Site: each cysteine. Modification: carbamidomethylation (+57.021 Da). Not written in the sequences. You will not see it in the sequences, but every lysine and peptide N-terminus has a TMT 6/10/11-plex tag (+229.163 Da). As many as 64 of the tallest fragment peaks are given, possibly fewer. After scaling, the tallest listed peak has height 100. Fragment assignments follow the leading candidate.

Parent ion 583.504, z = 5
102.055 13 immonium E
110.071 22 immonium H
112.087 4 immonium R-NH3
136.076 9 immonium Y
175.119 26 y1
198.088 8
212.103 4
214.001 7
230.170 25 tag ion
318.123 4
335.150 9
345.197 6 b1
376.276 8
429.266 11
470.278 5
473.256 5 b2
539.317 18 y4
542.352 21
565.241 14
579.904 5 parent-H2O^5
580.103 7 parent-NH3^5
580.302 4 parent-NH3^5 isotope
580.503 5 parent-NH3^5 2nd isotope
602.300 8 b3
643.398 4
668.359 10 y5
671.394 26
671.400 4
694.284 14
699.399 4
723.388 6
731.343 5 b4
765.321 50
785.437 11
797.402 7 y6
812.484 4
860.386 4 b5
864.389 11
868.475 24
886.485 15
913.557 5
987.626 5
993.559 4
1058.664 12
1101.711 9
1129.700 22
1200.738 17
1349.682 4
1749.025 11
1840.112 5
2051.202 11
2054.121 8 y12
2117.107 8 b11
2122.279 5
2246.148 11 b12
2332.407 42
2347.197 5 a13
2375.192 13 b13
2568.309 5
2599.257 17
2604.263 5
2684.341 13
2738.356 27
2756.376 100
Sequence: DQEEEYKSKYEEEAHRR [high, 99%]
Chemical formula: C117[13C]12H200N31[15N]3O42 | Share of listed intensity explained: 28% | Bond coverage: 9 of 16 | Protein match: Keratin, type II cytoskeletal 78 (KRT78, Q8N1N4) | Neutral mass: 2912.484 Da | Order not fixed by the main ion series: Y6-E11, A14-R16

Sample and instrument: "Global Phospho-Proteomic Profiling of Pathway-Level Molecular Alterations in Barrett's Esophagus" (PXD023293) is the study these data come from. Sample source (organism): Homo sapiens. The sample: material: esophageal biopsy; multiplexed: Barrett's esophagus, paired adjacent normal and non-Barrett's control biopsies. The digest was prepared with trypsin. Mass spectrometer: Q Exactive HF-X. The software merged each recognised isotope cluster into one peak at charge 1.